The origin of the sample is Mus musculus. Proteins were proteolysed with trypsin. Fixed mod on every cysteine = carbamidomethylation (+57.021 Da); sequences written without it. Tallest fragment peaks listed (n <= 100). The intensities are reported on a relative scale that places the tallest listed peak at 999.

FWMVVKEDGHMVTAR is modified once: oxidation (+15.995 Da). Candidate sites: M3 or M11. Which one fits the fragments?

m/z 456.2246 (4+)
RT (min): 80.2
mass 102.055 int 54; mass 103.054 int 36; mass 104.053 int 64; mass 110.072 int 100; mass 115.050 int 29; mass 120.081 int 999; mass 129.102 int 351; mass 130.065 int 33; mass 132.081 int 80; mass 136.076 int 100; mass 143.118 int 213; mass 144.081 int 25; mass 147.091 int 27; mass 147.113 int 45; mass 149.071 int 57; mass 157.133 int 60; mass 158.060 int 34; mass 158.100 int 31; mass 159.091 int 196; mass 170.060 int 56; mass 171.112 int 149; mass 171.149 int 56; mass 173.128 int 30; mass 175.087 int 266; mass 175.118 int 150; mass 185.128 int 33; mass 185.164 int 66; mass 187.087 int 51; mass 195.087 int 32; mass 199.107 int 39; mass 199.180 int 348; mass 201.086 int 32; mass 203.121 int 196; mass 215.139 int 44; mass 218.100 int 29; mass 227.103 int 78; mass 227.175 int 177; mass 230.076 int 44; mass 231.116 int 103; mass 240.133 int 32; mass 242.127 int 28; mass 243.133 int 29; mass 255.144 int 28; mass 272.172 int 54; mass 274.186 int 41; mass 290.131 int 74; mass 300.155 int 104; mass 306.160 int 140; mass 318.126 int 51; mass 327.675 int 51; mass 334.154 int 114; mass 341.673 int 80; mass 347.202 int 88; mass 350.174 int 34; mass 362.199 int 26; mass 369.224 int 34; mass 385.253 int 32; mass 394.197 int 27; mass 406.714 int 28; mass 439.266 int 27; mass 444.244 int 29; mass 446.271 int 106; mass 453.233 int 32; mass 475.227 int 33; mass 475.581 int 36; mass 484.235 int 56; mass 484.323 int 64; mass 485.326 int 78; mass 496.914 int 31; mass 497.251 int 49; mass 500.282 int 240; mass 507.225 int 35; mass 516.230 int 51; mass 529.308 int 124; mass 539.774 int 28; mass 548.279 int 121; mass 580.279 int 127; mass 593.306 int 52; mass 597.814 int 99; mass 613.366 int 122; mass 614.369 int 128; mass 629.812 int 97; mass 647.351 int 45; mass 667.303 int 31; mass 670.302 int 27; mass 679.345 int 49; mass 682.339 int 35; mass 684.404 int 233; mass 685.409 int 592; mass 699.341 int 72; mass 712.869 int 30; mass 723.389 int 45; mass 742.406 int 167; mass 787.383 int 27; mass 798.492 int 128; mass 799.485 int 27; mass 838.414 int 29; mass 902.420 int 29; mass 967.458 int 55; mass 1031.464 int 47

Site = M11; peptide = FWMVVKEDGHM(+15.99)VTAR. With the modification on M11 there is a fit to y10^2 at 580.279, y5 at 593.306 and y11^2 at 629.812; with it on M3 there is not.

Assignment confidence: 99%
Explained peaks: 102.055 -> E immonium | 104.053 -> M immonium | 110.072 -> H immonium | 120.081 -> F immonium | 159.091 -> W immonium | 175.118 -> y1 | 306.160 -> a2 | 334.154 -> b2 | 347.202 -> y3 | 362.199 -> y7-64^2 | 394.197 -> y7^2 | 446.271 -> y4 | 453.233 -> y12^3 | 484.235 -> y9-64^2 | 496.914 -> y13^3 | 497.251 -> y13^3+i | 507.225 -> y9-18^2 | 516.230 -> y9^2 | 529.308 -> y5-64 | 548.279 -> y10-64^2 | 580.279 -> y10^2 | 593.306 -> y5 | 597.814 -> y11-64^2 | 629.812 -> y11^2 | 647.351 -> y12-64^2 | 679.345 -> y12^2 | 723.389 -> y7-64 | 787.383 -> y7 | 838.414 -> y8-64 | 902.420 -> y8 | 967.458 -> y9-64 | 1031.464 -> y9
Probable second peptide in the scan: ILAEVLPR, charge 2, m/z 455.79; its peaks: 227.175 -> b2 | 272.172 -> y2 | 385.253 -> y3 | 484.323 -> y4 | 613.366 -> y5 | 684.404 -> y6